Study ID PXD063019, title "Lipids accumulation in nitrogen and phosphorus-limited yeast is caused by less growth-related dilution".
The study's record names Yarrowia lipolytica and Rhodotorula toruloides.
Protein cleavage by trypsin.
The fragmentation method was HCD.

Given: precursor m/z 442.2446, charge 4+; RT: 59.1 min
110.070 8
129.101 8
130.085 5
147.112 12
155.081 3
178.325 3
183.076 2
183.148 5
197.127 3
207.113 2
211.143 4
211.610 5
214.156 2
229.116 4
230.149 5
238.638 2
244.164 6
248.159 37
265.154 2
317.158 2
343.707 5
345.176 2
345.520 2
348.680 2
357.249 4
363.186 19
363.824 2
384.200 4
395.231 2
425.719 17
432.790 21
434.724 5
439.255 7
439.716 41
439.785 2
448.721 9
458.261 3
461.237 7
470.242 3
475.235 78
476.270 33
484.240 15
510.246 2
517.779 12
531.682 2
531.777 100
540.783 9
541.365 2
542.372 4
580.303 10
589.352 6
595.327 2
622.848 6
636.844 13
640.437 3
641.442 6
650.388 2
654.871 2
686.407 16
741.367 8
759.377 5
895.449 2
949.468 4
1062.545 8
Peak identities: 147.112 y1 +K, 248.159 y2 +T, 363.186 y3 +D, 476.270 y4 +L, 238.638 y4²⁺, 589.352 y5 +L, 686.407 y6 +P, 343.707 y6²⁺, 654.871 y12²⁺, 759.377 b7, 448.721 b8²⁺ +H, 484.240 b9²⁺ +A, 540.783 b10²⁺ +L, 129.101 y1-H2O, 130.085 y1-NH3, 230.149 y2-H2O, 345.176 y3-H2O, 458.261 y4-H2O, 183.076 b2-H2O, 741.367 b7-H2O, 439.716 b8-H2O²⁺, 949.468 b9-H2O, 475.235 b9-H2O²⁺, 1062.545 b10-H2O, 531.777 b10-H2O²⁺, 580.303 b11-H2O²⁺, 636.844 b12-H2O²⁺, 155.081 PG internal, 183.148 LP-CO internal, 211.143 LP internal, 229.116 LD internal, 439.255 PLLD internal, 510.246 PGFHA internal, 110.070 imm H
Hits: {"EATRPGFHALPLLDTK": 0.99}
PTMs: none
Molecular formula: C80H128N22O23
Calculated monoisotopic mass: 1764.9523 Da
Error: -1.7 ppm
Matched intensity: 78%
Observed mass: 1764.949 Da